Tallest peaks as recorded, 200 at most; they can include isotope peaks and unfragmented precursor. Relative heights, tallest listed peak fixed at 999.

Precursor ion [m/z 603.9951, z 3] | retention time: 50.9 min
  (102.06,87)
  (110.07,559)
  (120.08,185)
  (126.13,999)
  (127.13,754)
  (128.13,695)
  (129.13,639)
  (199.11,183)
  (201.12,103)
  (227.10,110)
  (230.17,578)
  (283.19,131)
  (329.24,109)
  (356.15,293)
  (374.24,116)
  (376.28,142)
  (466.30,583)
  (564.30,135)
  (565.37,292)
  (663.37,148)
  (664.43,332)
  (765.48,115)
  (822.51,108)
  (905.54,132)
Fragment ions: 102.06 = E immonium, 110.07 = H immonium, 126.13 = reporter, 127.13 = reporter, 128.13 = reporter, 129.13 = reporter, 199.11 = internal TP, 201.12 = internal VT, 227.10 = internal PE, 230.17 = cleaved tag, 283.19 = b3^2, 329.24 = b1, 356.15 = internal PEE, 374.24 = b5-H2O^2, 466.30 = b2, 565.37 = b3, 664.43 = b4, 765.48 = b5, 822.51 = b6, 905.54 = b7-H2O
Proposed sequence: (+229.16)-VHVVTGTPEETADLL, probability 0.90
Modifications: a TMT 6/10/11-plex tag on the N-terminus
Molecular formula: C77[13C]4H133N18[15N]O27
Error: -4.9 ppm
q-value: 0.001
Source protein: phosphoenolpyruvate carboxykinase (GTP) (pck2, Q6P3H6)
Position in protein: 51-65
Species: Danio rerio
Measured neutral mass: 1808.963 Da
Termini: one end was not made by the enzyme
Residues the ladder does not order: T7-L15

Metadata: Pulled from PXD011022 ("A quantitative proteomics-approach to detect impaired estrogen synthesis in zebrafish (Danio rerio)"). The sample material stems from Danio rerio. Tissue homogenized in urea/thiourea/CHAPS/TEAB; TCEP reduction, iodoacetamide alkylation, overnight trypsin digestion; TMT-6plex labelling and pooling; nanoLC gradient 5–95% acetonitrile, data-dependent acquisition on Q Exactive. Sample conditions: material: liver; time: 21 days exposure. Digestion enzyme: trypsin. Spectra from Q Exactive.